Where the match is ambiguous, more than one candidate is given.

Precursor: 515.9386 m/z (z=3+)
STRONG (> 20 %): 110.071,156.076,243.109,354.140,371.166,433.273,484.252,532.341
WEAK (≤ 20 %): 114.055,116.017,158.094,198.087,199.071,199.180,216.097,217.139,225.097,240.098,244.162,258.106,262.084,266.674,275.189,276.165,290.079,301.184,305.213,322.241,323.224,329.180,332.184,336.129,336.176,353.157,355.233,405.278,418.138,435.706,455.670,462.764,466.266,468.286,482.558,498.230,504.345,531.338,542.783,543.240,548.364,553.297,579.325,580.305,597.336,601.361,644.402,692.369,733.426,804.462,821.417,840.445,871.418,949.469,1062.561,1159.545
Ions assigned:
ion	m/z
y1 +H	156.076
y2 +S	243.109
y3 +Q	371.166
y4 +I	484.252
y5 +L	597.336
b1 +[TMTpro]-Q	433.273
b2 +V	532.341
b3 +C[Carbamidomethyl]	692.369
b4 +E	821.417
b5 +Q	949.469
b6 +L	1062.561
y2-H2O	225.097
y3-H2O	353.157
y3-NH3	354.140
y5-H2O	579.325
y5-NH3	580.305
a1	405.278
a2	504.345
internal QS-H2O	198.087
internal QS	216.097
internal EQ-H2O	240.098
internal EQ	258.106
internal C[Carbamidomethyl]E-CO	262.084
internal C[Carbamidomethyl]E	290.079
internal IQS	329.180
internal QLI	355.233
internal C[Carbamidomethyl]EQ	418.138
H immonium	110.071
whole tag	305.213
Best match: [TMTpro]-QVC[Carbamidomethyl]EQLIQSH
Confidence in the match: 99%
Calculated monoisotopic mass: 1544.7942 Da; Share of listed intensity explained: 73%; Bonds covered: 9 of 9; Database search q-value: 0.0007; Species: Homo sapiens; Precursor neutral mass: 1544.794 Da; Peptide ends: one end was not made by the enzyme

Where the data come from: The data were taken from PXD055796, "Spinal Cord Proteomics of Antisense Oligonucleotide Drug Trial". Sample from Homo sapiens. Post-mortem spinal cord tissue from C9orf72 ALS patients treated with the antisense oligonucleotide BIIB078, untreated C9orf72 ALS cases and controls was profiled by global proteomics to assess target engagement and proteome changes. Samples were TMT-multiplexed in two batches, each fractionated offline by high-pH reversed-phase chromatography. Sample details: run type: fraction series; material: spinal cord tissue; extract: high-pH reversed-phase peptide fraction; fraction: 60. For digestion, trypsin was used. Instrument used: Orbitrap Astral. Fragmentation used: HCD.